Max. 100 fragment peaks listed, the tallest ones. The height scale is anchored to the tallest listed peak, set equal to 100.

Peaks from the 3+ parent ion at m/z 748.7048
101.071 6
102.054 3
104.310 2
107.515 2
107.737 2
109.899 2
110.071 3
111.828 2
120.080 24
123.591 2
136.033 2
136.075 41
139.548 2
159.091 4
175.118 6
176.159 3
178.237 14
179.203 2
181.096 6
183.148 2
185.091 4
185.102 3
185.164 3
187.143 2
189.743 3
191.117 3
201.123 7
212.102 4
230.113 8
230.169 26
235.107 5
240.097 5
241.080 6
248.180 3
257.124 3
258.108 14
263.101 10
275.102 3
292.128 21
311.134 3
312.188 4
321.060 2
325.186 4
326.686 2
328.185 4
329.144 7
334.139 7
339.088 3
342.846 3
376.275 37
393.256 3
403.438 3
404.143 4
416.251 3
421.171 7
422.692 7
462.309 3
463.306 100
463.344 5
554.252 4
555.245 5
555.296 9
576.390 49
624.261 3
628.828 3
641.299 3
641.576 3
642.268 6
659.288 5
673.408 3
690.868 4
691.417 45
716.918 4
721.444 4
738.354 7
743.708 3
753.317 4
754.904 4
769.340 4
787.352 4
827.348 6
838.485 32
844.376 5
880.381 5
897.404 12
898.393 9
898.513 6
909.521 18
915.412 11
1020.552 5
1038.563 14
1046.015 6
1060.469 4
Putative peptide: QTIDNSQGAYQEAFDISK[TMT6plex]
P(correct): 0.99
Alternative assignments: -
Calculated monoisotopic mass: 2243.0909 Da; Backbone bonds with an ion: 11 of 17; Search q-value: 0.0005; Protein match: 14-3-3 protein theta (YWHAB, A0ABI7VTP6); Location: 173-190; Organism: Felis catus; Measured neutral mass: 2243.093 Da; Order taken from the database: Q1-T2, I3-Q7, Y10-Q11
Peak identities: y1 +K[TMT6plex] = 376.275; y2 +S = 463.306; y3 +I = 576.390; y4 +D = 691.417; y5 +F = 838.485; y6 +A = 909.521; y7 +E = 1038.563; b2 +QT = 230.113; b7 = 787.352; b8 +G = 844.376; b9 +A = 915.412; y4-18 = 673.408; y7-18 = 1020.552; b2-18 = 212.102; b3-18 = 325.186; b5-18 = 554.252; b5-17 = 555.245; b6-17 = 642.268; b7-18 = 769.340; b8-17 = 827.348; b9-18 = 897.404; b9-17 = 898.393; b10-18 = 1060.469; a1 = 101.071; int. IS = 201.123; int. AY = 235.107; int. QE-18 = 240.097; int. QGA = 257.124; int. QE = 258.108; int. FD = 263.101; int. YQ = 292.128; int. QEA-18 = 311.134; int. QEA = 329.144; int. AFD = 334.139; int. YQE = 421.171; immonium E = 102.054; immonium F = 120.080; immonium Y = 136.075; tag ion = 230.169

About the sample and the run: The biological source of the sample is Felis catus. Sample conditions: material: kidney cortex. The proteins underwent trypsin digestion. Instrument = Orbitrap Fusion Lumos.